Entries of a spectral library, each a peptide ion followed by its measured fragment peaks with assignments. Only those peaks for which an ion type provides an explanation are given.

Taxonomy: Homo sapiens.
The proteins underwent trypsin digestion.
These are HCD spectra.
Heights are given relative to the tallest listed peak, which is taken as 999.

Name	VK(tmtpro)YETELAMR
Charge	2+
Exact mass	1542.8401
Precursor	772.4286
112.087 : 85 "immonium R-NH3"
136.075 : 161 "immonium Y"
158.092 : 159 "y1-NH3"
175.119 : 999 "y1"
289.133 : 217 "y2-NH3"
305.215 : 137 "whole tag"
306.160 : 120 "y2"
360.168 : 90 "y3-NH3"
377.196 : 152 "y3"
490.280 : 611 "y4"
518.786 : 69 "b6-H2O++"
527.791 : 83 "b6++"
532.381 : 263 "b2"
619.323 : 113 "y5"
695.445 : 113 "b3"
720.369 : 581 "y6"
722.895 : 127 "y9++"
763.425 : 69 "precursor-H2O++"
824.486 : 233 "b4"
849.409 : 123 "y7"
925.539 : 80 "b5"
1012.473 : 330 "y8"
1026.581 : 82 "a6"
1054.577 : 267 "b6"
1167.658 : 134 "b7"
1238.697 : 149 "b8"
//
Estimated probability: 99%

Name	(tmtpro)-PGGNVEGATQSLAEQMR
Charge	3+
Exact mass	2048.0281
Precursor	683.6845
158.092 : 64 "y1-NH3"
173.092 : 42 "int(AT)"
175.119 : 218 "y1"
187.071 : 36 "int(EG)"
201.123 : 36 "int(SL)"
212.103 : 64 "int(TQ-H2O)"
230.113 : 96 "int(TQ)"
289.133 : 38 "y2-NH3"
305.215 : 116 "whole tag"
306.159 : 64 "y2"
329.145 : 35 "int(AEQ)"
434.218 : 100 "y3"
459.289 : 105 "b2"
516.310 : 143 "b3"
563.259 : 140 "y4"
602.361 : 58 "a4"
630.353 : 999 "b4"
634.295 : 333 "y5"
701.427 : 82 "a5"
729.423 : 316 "b5"
747.379 : 227 "y6"
830.471 : 35 "a6"
834.411 : 470 "y7"
858.465 : 206 "b6"
915.485 : 161 "b7"
945.446 : 90 "y8-NH3"
958.529 : 34 "a8"
962.470 : 176 "y8"
986.524 : 97 "b8"
1063.517 : 163 "y9"
1087.570 : 41 "b9"
1134.551 : 35 "y10"
1173.563 : 49 "y11-H2O"
1191.574 : 134 "y11"
1302.610 : 37 "y12-H2O"
1320.617 : 51 "y12"
//
Estimated probability: 99%

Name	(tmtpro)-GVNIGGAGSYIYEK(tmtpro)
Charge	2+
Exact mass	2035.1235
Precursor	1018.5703
136.075 : 147 "immonium Y"
305.215 : 340 "whole tag"
362.236 : 469 "b1"
433.310 : 261 "a2"
451.321 : 697 "y1"
461.305 : 415 "b2"
547.352 : 120 "a3"
575.348 : 999 "b3"
580.362 : 486 "y2"
660.437 : 324 "a4"
688.432 : 507 "b4"
743.425 : 763 "y3"
745.451 : 283 "b5"
802.474 : 226 "b6"
845.516 : 91 "a7"
856.511 : 235 "y4"
873.511 : 247 "b7"
930.533 : 120 "b8"
999.549 : 64 "b9-H2O"
1106.600 : 70 "y6"
1107.608 : 95 "y6 iso1"
1152.629 : 110 "a10"
1153.634 : 121 "a10 iso1"
1162.616 : 90 "b10-H2O"
1163.620 : 228 "y7"
1164.628 : 251 "y7 iso1"
1180.623 : 210 "b10"
1181.628 : 305 "b10 iso1"
1293.708 : 198 "b11"
1294.715 : 269 "b11 iso1"
1348.704 : 176 "y10"
//
Estimated probability: 99%

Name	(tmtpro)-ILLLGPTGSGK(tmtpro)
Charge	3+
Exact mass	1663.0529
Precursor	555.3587
155.081 : 244 "int(GP)"
159.076 : 51 "int(TG)"
171.113 : 231 "int(LG)"
181.097 : 121 "int(PT-H2O)"
199.107 : 135 "int(PT)"
238.119 : 199 "int(GPT-H2O)"
256.129 : 112 "int(GPT)"
305.216 : 250 "whole tag"
317.697 : 55 "y4-H2O++"
368.221 : 78 "y5-H2O++"
390.304 : 202 "a1"
418.299 : 656 "b1"
425.752 : 52 "y6++"
445.257 : 44 "y7-H2O++"
451.322 : 449 "y1"
508.342 : 395 "y2"
531.383 : 940 "b2"
595.374 : 287 "y3"
616.472 : 78 "a3"
634.386 : 81 "y4-H2O"
644.467 : 999 "b3"
652.395 : 466 "y4"
729.559 : 44 "a4"
735.432 : 77 "y5-H2O"
753.443 : 235 "y5"
757.552 : 271 "b4"
814.571 : 300 "b5"
//
Estimated probability: 99%